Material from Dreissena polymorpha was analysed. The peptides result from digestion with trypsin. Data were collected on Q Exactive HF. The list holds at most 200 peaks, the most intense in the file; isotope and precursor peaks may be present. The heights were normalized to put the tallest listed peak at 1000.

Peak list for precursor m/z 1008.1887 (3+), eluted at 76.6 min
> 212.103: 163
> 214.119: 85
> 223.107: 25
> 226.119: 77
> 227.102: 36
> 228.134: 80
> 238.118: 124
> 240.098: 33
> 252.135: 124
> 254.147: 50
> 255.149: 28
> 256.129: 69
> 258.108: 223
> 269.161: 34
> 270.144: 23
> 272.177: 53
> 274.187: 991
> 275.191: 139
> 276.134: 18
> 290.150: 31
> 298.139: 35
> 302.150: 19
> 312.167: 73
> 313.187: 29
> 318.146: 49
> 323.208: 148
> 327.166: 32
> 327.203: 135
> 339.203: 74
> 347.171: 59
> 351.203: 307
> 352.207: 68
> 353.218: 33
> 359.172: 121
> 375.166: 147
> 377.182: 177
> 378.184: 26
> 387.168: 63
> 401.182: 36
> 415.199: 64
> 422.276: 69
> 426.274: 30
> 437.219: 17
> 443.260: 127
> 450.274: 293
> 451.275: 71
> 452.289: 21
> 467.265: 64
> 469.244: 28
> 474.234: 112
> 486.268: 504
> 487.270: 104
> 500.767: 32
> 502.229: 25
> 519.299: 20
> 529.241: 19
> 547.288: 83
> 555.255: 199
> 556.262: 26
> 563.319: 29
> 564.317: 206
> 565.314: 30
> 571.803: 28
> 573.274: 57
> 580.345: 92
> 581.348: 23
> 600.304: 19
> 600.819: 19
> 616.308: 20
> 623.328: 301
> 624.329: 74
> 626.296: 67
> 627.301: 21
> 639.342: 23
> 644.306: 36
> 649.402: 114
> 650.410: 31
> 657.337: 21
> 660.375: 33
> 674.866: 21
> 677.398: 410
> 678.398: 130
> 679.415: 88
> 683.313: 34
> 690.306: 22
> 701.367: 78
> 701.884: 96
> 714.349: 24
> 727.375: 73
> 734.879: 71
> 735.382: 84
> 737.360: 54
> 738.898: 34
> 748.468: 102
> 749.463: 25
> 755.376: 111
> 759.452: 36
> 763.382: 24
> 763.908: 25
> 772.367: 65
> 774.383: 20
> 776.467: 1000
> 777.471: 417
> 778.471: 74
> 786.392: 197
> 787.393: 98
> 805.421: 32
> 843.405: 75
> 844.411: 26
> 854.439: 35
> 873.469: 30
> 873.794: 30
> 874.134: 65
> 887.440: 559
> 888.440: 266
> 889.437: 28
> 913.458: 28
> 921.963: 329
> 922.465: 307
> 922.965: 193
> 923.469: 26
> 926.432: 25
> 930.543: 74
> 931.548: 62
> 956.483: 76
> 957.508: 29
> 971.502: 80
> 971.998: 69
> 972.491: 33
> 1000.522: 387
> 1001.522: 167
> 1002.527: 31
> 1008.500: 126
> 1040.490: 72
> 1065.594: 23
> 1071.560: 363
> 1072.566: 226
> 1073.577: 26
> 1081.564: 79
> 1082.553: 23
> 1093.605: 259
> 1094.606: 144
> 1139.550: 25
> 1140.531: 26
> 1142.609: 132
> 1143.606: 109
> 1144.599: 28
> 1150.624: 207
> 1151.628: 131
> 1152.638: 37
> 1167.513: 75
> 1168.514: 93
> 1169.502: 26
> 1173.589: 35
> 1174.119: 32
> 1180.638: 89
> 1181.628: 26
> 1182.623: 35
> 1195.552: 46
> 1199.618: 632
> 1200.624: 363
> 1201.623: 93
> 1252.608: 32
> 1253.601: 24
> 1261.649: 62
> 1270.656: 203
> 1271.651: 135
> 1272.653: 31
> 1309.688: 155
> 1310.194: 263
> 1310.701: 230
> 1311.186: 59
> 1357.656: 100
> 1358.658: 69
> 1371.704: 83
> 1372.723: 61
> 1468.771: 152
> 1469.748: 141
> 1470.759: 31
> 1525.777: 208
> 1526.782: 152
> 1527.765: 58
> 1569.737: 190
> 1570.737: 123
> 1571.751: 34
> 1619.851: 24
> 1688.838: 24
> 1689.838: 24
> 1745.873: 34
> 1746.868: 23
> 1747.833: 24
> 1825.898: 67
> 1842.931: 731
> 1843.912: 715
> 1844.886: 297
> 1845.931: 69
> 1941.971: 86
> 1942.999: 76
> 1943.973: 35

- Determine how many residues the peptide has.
  Length: 30 residues.

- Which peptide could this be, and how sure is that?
  1. EAGFPPGVVNIVPGYGPTAGAAITYHPDVR (confident)

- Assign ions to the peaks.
    274.187 y2
  1842.931 y18
  1199.618 y11
  887.440 y7
  486.268 y4
  1000.522 y8
  1071.560 y9
  1200.624 y11 isotope
  921.963 y18 2+
  351.203 PPGV internal
  922.465 y18 2+ isotope
  623.328 y5
  450.274 PPGVV internal
  888.440 y7 isotope
  1310.194 y26 2+ isotope
  1310.701 y26 2+ 2nd isotope
  1072.566 y9 isotope
  258.108 b3
  1525.777 y15
  564.317 PPGVVN internal
  1270.656 y12
  786.392 y6
  922.965 y18 2+ 2nd isotope
  1001.522 y8 isotope
  1309.688 y26 2+
  1526.782 y15 isotope
  1468.771 y14
  375.166 PGYG internal
  275.191 y2 isotope
  1271.651 y12 isotope
  327.203 VNI internal
  1142.609 y10
  238.118 GPT-H2O internal
  252.135 PPG internal
  474.234 a5
  755.376 b8
  1143.606 y10 isotope
  487.270 y4 isotope
  787.393 y6 isotope
  1201.623 y11 2nd isotope
  580.345 PGVVNI internal
  1180.638 b12
  1941.971 y19
  214.119 VN internal
  735.382 y14 2+ isotope
  1371.704 y13
  971.502 y19 2+
  228.134 NI internal
  1081.564 b11
  624.329 y5 isotope
  727.375 a8
  312.167 y5 2+
  734.879 y14 2+
  451.275 PPGVV internal isotope
  971.998 y19 2+ isotope
  256.129 GPT internal
  352.207 PPGV internal isotope
  1825.898 y18-NH3
  467.265 PGVVN internal
  387.168 b4-H2O
  737.360 b8-H2O
  318.146 PGY internal
  1152.638 a12
  854.439 b9
  1745.873 y17
  353.218 PGVV internal
  240.098 b3-H2O
  972.491 y19 2+ 2nd isotope
  500.767 y8 2+
  327.166 GPTA internal
  1002.527 y8 2nd isotope
  1272.653 y12 2nd isotope
  426.274 VVNI internal
  313.187 VVN internal
  913.458 y18-NH3 2+
  469.244 y4-NH3
  571.803 y10 2+
  889.437 y7 2nd isotope
  1073.577 y9 2nd isotope
  923.469 y18 2+ 3rd isotope
  502.229 b5
  1689.838 y16 isotope
  763.382 y15 2+
  1688.838 y16
  270.144 PTA internal
  1746.868 y17 isotope
  581.348 PGVVNI internal isotope
  302.150 GFP internal
  276.134 AGF internal

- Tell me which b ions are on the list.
  b3, b5, b8, b9, b11 and b12.